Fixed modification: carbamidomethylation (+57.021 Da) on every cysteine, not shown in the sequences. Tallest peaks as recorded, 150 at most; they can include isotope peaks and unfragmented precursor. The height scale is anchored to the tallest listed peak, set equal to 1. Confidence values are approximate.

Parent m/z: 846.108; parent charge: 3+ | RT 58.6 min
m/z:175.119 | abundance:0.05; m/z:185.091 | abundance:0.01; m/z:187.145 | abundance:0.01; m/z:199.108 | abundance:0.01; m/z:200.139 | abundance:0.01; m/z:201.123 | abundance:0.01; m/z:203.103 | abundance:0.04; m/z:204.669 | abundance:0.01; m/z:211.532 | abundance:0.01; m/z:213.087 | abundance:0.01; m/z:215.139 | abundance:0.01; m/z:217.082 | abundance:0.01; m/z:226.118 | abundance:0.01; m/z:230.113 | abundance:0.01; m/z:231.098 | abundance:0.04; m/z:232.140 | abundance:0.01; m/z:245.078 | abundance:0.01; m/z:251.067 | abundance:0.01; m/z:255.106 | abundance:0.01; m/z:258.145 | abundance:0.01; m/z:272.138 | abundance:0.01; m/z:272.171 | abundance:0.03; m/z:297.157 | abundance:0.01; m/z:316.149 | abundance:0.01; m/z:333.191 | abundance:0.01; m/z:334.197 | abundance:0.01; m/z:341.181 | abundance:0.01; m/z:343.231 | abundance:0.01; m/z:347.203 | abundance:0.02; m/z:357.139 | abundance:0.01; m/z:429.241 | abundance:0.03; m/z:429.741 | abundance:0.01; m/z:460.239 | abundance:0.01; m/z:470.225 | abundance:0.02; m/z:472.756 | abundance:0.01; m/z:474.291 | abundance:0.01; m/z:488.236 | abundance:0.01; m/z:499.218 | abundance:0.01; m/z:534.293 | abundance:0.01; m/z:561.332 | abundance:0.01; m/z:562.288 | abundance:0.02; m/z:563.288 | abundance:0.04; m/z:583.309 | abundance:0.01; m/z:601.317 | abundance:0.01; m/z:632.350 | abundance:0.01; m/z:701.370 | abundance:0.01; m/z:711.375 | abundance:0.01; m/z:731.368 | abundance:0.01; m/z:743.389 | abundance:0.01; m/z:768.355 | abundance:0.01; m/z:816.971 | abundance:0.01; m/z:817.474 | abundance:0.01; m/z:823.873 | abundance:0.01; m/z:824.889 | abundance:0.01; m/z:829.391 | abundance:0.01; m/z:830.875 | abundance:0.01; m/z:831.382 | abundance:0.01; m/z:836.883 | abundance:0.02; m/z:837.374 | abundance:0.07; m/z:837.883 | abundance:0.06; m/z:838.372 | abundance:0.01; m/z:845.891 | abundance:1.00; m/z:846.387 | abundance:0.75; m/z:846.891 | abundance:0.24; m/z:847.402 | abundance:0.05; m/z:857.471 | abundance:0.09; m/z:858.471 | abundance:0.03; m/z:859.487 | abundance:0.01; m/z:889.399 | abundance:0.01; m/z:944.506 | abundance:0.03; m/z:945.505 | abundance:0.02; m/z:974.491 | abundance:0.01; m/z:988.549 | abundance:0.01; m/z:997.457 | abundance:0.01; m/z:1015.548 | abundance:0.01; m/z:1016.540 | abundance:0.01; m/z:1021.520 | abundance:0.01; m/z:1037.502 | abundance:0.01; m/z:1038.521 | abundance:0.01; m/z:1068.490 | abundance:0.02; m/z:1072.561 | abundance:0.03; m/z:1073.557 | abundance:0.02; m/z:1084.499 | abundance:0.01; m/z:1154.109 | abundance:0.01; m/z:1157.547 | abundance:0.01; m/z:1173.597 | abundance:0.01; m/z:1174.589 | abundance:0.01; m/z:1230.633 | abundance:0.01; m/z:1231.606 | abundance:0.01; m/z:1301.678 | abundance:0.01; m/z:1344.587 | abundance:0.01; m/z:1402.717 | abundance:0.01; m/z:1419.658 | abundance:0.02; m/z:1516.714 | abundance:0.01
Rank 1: TESGLIYKELTAGTGASPQASDIVK (prob. 99%)
PTMs: none
Calculated monoisotopic mass: 2535.3068 Da
Bond coverage: 12 of 24
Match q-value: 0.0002
From protein: Peptidyl-prolyl cis-trans isomerase (MXAN_7110, Q1CWK0)
Location: 130-154
Organism: Myxococcus xanthus
Order not fixed by the main ion series: T1-E2, S3-L5, Y7-E9, G13-T14, P18-S21, D22-K25
Labelled peaks:
ion	m/z
a2	203.103
b2-H2O	213.087
int(TAG)	230.113
b2	231.098
int(SGL)	258.145
int(PQA)	297.157
int(SDI)	316.149
b4-H2O	357.139
y8^2	429.241
y8^2 iso1	429.741
a5	460.239
b5-H2O	470.225
y9^2	472.756
y4	474.291
b5	488.236
int(PQASD)	499.218
int(IYKE)	534.293
b6-H2O	583.309
b6	601.317
y7-NH3	743.389
y8	857.471
y8 iso1	858.471
y9	944.506
y9 iso1	945.505
y10	1015.548
b9	1021.520
y11	1072.561
y11 iso1	1073.557
y13	1230.633
y14	1301.678
y15	1402.717

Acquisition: This one is from Myxococcus xanthus DK 1622. Peptides were generated by digestion with trypsin. Instrument = Q Exactive.